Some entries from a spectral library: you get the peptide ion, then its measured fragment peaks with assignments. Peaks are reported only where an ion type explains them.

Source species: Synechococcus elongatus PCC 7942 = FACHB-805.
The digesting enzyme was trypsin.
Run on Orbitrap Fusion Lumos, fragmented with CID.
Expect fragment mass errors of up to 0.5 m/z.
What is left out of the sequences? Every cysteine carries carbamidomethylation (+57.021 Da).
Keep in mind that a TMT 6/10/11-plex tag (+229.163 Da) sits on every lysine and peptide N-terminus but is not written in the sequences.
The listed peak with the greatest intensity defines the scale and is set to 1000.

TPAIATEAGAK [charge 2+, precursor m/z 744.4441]
[303.21, 103] [a1]
[331.18, 517] [b1]
[376.30, 176] [y1]
[447.32, 85] [y2]
[499.34, 136] [b3]
[500.45, 40] [b3 isotope]
[504.38, 281] [y3]
[505.38, 75] [y3 isotope]
[570.43, 55] [y10-H2O++]
[575.42, 427] [y4]
[576.46, 108] [y4 isotope]
[579.59, 110] [y10++]
[584.37, 57] [a4]
[612.40, 234] [b4]
[613.49, 120] [b4 isotope]
[683.46, 196] [b5]
[684.47, 93] [b5 isotope]
[704.47, 141] [y5]
[735.59, 903] [parent-H2O++]
[784.62, 53] [b6]
[805.60, 234] [y6]
[806.56, 111] [y6 isotope]
[876.57, 385] [y7]
[877.52, 185] [y7 isotope]
[913.57, 217] [b7]
[914.59, 68] [b7 isotope]
[984.63, 64] [b8]
[989.69, 100] [y8]
[990.67, 59] [y8 isotope]
[1041.69, 42] [b9]
[1112.67, 108] [b10]
[1113.54, 51] [b10 isotope]
[1157.68, 1000] [y10]
[1158.66, 521] [y10 isotope]
Probability correct: 0.99

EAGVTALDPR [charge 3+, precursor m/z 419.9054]
[272.17, 800] [y2]
[286.25, 142] [y5++]
[335.31, 83] [b5-H2O++]
[336.82, 457] [y6++]
[344.25, 338] [b5++]
[370.80, 963] [b6-H2O++]
[379.81, 462] [b6++]
[387.15, 404] [y3]
[388.22, 65] [y3 isotope]
[436.38, 568] [b7++]
[484.91, 1000] [b8-H2O++]
[487.31, 69] [b3]
[493.98, 155] [b8++]
[500.29, 520] [y4]
[501.32, 111] [y4 isotope]
[571.36, 200] [y5]
[572.38, 48] [y5 isotope]
[586.38, 364] [b4]
[587.41, 77] [b4 isotope]
[669.41, 48] [b5-H2O]
[672.39, 60] [y6]
[687.41, 105] [b5]
[688.35, 29] [b5 isotope]
[758.45, 128] [b6]
[759.43, 39] [b6 isotope]
Probability correct: 0.99